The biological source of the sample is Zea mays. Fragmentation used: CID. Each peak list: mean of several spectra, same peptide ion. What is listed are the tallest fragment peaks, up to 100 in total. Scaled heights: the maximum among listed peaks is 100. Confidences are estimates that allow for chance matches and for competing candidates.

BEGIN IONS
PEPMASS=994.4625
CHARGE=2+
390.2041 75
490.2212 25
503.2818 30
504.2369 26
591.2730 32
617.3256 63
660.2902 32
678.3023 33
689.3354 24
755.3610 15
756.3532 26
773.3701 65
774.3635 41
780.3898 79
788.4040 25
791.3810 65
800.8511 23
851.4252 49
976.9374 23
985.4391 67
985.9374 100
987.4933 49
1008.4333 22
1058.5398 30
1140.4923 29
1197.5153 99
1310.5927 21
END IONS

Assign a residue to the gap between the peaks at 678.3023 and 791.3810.
The difference is 113.0787, which corresponds to leucine or isoleucine (L/I), residue mass 113.0841.

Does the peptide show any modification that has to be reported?
Yes, report carbamidomethylation on C9.

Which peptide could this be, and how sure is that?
{"LFENSSIGC[Carbamidomethyl]EAYNLGTGR": 0.99}

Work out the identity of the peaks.
b3 = 390.2041 | y5 = 503.2818 | b4 = 504.2369 | b5 = 591.2730 | y6 = 617.3256 | b6-18 = 660.2902 | b6 = 678.3023 | b7-18 = 773.3701 | b7-17 = 774.3635 | y7 = 780.3898 | b7 = 791.3810 | y8 = 851.4252 | parent-18(2+) = 985.4391 | parent-17(2+) = 985.9374 | b9 = 1008.4333 | y10 = 1140.4923 | y11 = 1197.5153 | y12 = 1310.5927